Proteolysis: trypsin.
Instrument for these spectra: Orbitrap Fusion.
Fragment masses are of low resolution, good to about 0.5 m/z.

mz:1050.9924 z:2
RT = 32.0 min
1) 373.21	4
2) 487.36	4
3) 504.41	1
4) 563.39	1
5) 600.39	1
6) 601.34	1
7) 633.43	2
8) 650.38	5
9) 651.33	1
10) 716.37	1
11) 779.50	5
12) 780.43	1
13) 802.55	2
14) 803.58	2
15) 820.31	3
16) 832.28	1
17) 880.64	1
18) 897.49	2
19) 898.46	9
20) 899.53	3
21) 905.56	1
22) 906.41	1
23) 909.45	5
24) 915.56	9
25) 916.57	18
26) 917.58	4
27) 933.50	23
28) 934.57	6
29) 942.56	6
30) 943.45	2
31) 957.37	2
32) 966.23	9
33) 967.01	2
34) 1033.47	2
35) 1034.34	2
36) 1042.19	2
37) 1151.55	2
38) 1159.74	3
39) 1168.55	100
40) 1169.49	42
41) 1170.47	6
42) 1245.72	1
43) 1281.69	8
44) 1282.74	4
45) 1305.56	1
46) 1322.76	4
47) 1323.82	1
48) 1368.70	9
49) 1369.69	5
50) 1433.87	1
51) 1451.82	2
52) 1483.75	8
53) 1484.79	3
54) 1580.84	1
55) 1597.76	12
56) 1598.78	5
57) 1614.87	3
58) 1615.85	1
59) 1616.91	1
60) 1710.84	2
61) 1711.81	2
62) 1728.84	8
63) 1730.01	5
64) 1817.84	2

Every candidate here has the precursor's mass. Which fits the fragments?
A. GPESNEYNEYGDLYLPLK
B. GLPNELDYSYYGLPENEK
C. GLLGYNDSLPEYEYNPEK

(C)

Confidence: 99%
Fragment matches: 373.21 = y3; 487.36 = y4; 650.38 = y5; 779.50 = y6; 942.56 = y7; 1168.55 = y9; 1281.69 = y10; 1368.70 = y11; 1483.75 = y12; 1597.76 = y13; 1817.84 = y15; 909.45 = y15++; 966.23 = y16++; 820.31 = b8; 933.50 = b9; 1159.74 = b11; 1322.76 = b12; 1451.82 = b13; 1614.87 = b14; 1728.84 = b15; 600.39 = b6-H2O; 716.37 = b7-NH3; 803.58 = b8-NH3; 915.56 = b9-H2O; 916.57 = b9-NH3; 1710.84 = b15-H2O; 1042.19 = prec-H2O++; 651.33 = y5 M+1; 780.43 = y6 M+1; 917.58 = b9-NH3 M+1; 934.57 = b9 M+1; 943.45 = y7 M+1; 1169.49 = y9 M+1; 1282.74 = y10 M+1; 1323.82 = b12 M+1; 1369.69 = y11 M+1; 1484.79 = y12 M+1; 1598.78 = y13 M+1; 1615.85 = b14 M+1; 1730.01 = b15 M+1